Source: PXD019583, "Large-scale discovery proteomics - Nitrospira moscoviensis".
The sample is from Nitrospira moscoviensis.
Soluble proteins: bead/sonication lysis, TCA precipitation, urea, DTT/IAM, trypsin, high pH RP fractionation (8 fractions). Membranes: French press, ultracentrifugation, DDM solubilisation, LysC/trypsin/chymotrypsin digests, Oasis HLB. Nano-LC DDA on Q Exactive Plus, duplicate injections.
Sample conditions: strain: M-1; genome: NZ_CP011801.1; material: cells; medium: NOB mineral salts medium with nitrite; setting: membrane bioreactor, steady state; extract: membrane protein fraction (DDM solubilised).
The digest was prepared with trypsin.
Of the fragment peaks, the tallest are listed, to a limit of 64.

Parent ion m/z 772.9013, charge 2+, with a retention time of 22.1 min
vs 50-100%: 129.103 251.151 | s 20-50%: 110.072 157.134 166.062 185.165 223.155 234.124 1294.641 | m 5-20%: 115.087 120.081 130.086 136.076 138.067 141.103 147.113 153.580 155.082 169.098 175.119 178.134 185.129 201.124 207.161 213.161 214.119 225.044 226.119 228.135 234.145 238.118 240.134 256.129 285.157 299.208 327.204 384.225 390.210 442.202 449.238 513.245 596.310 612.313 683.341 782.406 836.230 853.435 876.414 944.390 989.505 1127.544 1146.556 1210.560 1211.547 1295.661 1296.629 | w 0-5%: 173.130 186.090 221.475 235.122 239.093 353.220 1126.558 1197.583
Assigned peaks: 110.07 [imm(H)] | 120.08 [imm(F)] | 129.10 [y1-H2O] | 130.09 [y1-NH3] | 147.11 [y1] | 201.12 [y2-NH3] | 223.16 [a2] | 238.12 [int. PAS-H2O] | 251.15 [b2] | 256.13 [int. PAS] | 449.24 [y5] | 513.25 [int. PASWA] | 596.31 [y6] | 612.31 [int. PASWAV] | 683.34 [y7] | 782.41 [y8] | 853.44 [y9] | 1126.56 [y11] | 1197.58 [y12] | 1294.64 [y13]
Suggested sequence: LHPASWAVSFSGSAK
How sure: 99%
Theoretical neutral mass: 1543.7783 Da
Precursor mass error: +6.3 ppm
Backbone bonds with an ion: 9 of 14
Measured neutral mass: 1543.788 Da
Stretches of unproven order: L1-H2, S5-W6, S11-A14